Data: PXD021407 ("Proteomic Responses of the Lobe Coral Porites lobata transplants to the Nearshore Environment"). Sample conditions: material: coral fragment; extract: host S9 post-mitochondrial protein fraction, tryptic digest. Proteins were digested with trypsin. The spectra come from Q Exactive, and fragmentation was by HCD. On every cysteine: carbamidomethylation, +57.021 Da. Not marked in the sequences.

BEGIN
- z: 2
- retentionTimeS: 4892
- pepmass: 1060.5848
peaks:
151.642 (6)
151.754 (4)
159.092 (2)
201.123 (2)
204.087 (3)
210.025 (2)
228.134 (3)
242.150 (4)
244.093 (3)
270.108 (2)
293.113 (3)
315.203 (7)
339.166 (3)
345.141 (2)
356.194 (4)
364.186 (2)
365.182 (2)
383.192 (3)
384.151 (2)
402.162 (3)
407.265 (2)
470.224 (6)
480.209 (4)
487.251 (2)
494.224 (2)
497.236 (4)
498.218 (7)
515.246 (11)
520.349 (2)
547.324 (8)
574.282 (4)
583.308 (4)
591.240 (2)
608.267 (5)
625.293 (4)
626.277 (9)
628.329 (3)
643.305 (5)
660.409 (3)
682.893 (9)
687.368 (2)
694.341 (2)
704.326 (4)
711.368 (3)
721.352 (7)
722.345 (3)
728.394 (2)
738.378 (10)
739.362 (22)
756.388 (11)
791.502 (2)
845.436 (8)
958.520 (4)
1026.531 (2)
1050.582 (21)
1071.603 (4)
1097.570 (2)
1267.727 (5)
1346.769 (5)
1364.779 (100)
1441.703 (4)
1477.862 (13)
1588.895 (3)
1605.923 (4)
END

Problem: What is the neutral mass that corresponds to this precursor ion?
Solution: A neutral mass of 2119.155 Da follows from (m/z − 1.00728) × 2.

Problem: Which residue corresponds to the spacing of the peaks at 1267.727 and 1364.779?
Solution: The match is proline (P): gap 97.052, residue mass 97.053.

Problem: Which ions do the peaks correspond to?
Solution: 201.12 = y2-17 | 228.13 = internal-NL | 242.15 = internal-LQ | 244.09 = internal-EN | 270.11 = b3-18 | 315.20 = y3 | 345.14 = internal-TEN | 356.19 = internal-NLQ | 384.15 = b4-18 | 402.16 = b4 | 407.27 = internal-LPPV | 487.25 = a5 | 497.24 = b5-18 | 498.22 = b5-17 | 515.25 = b5 | 520.35 = internal-PPVLL | 574.28 = y6 | 625.29 = b6-18 | 626.28 = b6-17 | 643.31 = b6 | 682.89 = y14(2+) | 687.37 = y7 | 728.39 = a7 | 738.38 = b7-18 | 739.36 = b7-17 | 756.39 = b7 | 845.44 = y9 | 958.52 = y10 | 1071.60 = y11 | 1267.73 = y13 | 1346.77 = y14-18 | 1364.78 = y14 | 1477.86 = y15 | 1588.90 = y16-17 | 1605.92 = y16

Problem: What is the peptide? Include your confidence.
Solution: GTENLQLPPVLLGTLGSDPAK
Estimated probability: 98%
Next best: -

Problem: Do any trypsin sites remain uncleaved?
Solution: No missed cleavages.

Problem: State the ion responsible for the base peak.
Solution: The m/z 1364.779 peak is y14, meaning the last 14 residues (PPVLLGTLGSDPAK), charge 1+.

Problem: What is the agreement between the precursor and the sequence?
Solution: From the calculated m/z, 1060.5835, an error of +1.2 ppm follows.